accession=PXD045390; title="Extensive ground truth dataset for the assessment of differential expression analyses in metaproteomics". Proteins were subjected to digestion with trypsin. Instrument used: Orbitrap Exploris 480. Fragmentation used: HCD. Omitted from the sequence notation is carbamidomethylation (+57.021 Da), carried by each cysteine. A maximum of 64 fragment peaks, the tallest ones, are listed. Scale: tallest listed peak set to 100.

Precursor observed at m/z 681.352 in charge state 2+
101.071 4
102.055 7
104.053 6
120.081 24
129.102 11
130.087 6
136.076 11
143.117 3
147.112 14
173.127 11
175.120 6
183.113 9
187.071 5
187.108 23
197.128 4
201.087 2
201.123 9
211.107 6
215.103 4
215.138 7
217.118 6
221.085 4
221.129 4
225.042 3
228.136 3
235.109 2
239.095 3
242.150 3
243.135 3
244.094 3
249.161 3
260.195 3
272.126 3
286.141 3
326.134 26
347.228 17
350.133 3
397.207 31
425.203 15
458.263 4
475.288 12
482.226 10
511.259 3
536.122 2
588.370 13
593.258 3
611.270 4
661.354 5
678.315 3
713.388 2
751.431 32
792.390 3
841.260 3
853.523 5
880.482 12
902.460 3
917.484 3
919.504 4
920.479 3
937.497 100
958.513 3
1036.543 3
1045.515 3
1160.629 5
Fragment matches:
* 101.071 = imm. Q
* 102.055 = imm. E
* 129.102 = y1-H2O+
* 130.087 = y1-NH3+
* 136.076 = imm. Y
* 147.112 = y1+
* 173.127 = internal SL-CO
* 183.113 = a2+
* 187.071 = internal GE
* 187.108 = internal VD-CO
* 201.123 = internal SL
* 211.107 = b2+
* 215.103 = internal VD
* 242.150 = internal LQ
* 260.195 = y2+
* 272.126 = internal DVG
* 286.141 = internal VGE
* 326.134 = b3+
* 347.228 = y3+
* 350.133 = internal GEY
* 397.207 = a4+
* 425.203 = b4+
* 458.263 = y4-NH3+
* 475.288 = y4+
* 482.226 = b5+
* 588.370 = y5+
* 593.258 = b6-H2O+
* 611.270 = b6+
* 751.431 = y6+
* 880.482 = y7+
* 920.479 = y8-NH3+
* 937.497 = y8+
Peptide call: [-17.0265]-QVDVGEYLQSLK (firm)
PTMs: cyclisation to pyroglutamate on the N-terminus; Theoretical neutral mass: 1360.6874 Da; Residues the ladder does not order: Q1-V2